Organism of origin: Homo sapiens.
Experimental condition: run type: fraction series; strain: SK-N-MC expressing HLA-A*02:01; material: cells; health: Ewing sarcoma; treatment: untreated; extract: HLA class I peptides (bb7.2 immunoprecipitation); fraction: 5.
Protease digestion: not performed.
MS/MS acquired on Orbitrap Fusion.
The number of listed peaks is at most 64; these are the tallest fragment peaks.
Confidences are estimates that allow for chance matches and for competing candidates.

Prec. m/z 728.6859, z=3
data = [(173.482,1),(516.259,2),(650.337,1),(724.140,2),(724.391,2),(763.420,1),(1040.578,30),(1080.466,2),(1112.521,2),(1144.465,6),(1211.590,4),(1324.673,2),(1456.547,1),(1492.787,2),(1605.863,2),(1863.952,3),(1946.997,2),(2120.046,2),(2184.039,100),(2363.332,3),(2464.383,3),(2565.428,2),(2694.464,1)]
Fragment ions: 1040.578 y8, 1492.787 y12, 1605.863 y13, 1863.952 y15, 1144.465 b9, 1946.997 y16-CH4SO, 1080.466 b9-CH4SO, 2184.039 precursor
Best match: (ac)-MM(ox)EELHSLDPRRQELLE
Match probability: 50%
Other contenders: (ac)-M(ox)MEELHSLDPRRQELLE, probability 40%
The doubt is over which residue is modified.
Species: Homo sapiens